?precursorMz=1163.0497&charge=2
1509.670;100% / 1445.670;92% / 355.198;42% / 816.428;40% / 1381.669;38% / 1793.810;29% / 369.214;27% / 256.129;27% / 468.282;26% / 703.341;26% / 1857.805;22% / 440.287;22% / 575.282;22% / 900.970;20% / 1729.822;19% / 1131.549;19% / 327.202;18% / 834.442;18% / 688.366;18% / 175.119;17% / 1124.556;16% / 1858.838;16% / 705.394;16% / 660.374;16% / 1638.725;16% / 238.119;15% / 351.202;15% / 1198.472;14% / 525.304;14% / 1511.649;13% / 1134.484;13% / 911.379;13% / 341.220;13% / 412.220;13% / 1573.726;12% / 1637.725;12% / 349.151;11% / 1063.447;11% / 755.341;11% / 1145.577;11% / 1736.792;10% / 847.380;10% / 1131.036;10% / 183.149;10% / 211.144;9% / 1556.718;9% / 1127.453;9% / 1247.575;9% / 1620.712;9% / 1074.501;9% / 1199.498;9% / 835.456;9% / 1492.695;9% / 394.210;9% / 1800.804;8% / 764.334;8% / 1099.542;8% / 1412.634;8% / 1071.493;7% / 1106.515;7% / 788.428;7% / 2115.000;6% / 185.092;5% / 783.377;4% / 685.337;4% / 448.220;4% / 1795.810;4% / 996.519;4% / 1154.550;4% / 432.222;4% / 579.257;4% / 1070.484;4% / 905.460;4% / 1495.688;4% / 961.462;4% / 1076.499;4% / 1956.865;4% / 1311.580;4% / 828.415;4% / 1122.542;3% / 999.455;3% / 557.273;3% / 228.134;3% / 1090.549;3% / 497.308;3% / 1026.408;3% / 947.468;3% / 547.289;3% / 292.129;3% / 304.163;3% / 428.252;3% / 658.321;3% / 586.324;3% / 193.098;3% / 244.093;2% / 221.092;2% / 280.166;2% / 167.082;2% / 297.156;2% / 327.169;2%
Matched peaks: 175.12 y1, 183.15 a2, 211.14 b2, 228.13 int AVG, 238.12 int PSA-H2O, 256.13 int PSA, 280.17 b3-H2O, 304.16 y2, 327.17 int QPT, 341.22 a4, 349.15 int GYQ, 351.20 b4-H2O, 355.20 int PSAV, 369.21 b4, 412.22 int PSAVG, 432.22 y3, 440.29 a5, 448.22 int VGYQ, 468.28 b5, 497.31 a6, 525.30 b6, 575.28 int PSAVGY, 579.26 y4, 660.37 a7, 688.37 b7, 755.34 y13++, 764.33 y6, 788.43 a8, 816.43 b8, 847.38 y7-CH4SO, 911.38 y7, 996.52 b10-H2O, 1026.41 y8, 1063.45 y9-CH4SO, 1074.50 y20-CH4SO++, 1106.52 y20++, 1127.45 y9, 1134.48 y10-CH4SO, 1154.55 prec-NH3++, 1198.47 y10, 1247.58 y11-CH4SO, 1311.58 y11, 1412.63 y12, 1445.67 y13-CH4SO, 1509.67 y13, 1573.73 y14-CH4SO, 1620.71 y14-NH3, 1637.73 y14, 1638.73 y14 13C, 1729.82 b17-NH3, 1736.79 y15-CH4SO, 1793.81 y16-CH4SO, 1800.80 y15, 1857.81 y16, 1956.87 y17
Best hit: IPSAVGYQPTLATDM(ox)GQM(ox)QER (very strong, 99%)
Elemental formula: C97H157N27O35S2
Monoisotopic mass: 2324.0777 Da
Error: +3.1 ppm
Bonds covered: 18 of 20
Measured neutral mass: 2324.085 Da
Residues whose order the peaks leave open: S3-A4, G16-Q17

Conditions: Enzymatic digestion was performed using trypsin. The measurements were made on Q Exactive.